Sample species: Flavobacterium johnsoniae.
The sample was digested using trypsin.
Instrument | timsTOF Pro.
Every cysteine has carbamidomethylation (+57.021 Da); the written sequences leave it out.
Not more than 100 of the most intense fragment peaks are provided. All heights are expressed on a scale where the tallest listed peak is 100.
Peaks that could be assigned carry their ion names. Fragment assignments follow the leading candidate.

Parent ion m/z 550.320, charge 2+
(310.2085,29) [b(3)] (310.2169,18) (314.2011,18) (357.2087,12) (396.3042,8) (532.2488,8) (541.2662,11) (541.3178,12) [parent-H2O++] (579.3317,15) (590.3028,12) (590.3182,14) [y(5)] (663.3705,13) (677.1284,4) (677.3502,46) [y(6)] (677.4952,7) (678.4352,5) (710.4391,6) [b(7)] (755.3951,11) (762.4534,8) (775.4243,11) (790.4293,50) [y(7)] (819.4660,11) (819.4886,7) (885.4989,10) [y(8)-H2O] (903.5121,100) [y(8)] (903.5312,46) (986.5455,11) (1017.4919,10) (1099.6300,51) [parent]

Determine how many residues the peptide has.
The peptide has 10 residues.

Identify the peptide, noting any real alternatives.
1. PVLISSLENK | 99%

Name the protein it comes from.
Tyrosine--tRNA ligase (SAMN05444388_104199, A0A1M5MKE5), residues 327 to 336.

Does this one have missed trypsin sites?
No.

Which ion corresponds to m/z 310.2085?
The m/z 310.2085 peak is b(3), meaning the first 3 residues (PVL), charge 1+.

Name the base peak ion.
The annotation at m/z 903.5121 is y(8), which stands for the last 8 residues (LISSLENK), charge 1+.